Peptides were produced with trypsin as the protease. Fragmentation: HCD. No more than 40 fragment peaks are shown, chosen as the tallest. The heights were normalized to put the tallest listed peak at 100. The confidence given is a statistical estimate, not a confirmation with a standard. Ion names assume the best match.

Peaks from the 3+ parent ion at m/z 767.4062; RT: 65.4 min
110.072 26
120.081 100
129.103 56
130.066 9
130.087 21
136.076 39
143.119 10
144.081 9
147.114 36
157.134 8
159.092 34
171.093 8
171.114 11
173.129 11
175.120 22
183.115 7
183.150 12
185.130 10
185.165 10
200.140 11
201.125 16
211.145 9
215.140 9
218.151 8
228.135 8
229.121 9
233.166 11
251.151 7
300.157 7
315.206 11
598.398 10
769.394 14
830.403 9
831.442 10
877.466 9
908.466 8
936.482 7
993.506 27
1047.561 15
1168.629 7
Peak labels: imm. H = 110.072, imm. F = 120.081, y1-H2O = 129.103, y1-NH3 = 130.087, y1 = 147.114, int LGG = 228.135, b2 = 251.151, int EGL = 300.157, y9 = 936.482, y10 = 993.506, b10 = 1047.561
Call: IHNPNSTLLGFLGGSEGLFAQK, highly likely
PTMs: none | Elemental formula: C104H162N28O31 | Calculated mass: 2299.1961 Da | Error: +0.3 ppm | Backbone bonds with an ion: 5 of 21 | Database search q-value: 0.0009 | Neutral mass: 2299.197 Da | Residues whose order the peaks leave open: I1-H2, N3-G10, F11-L12, G14-Q21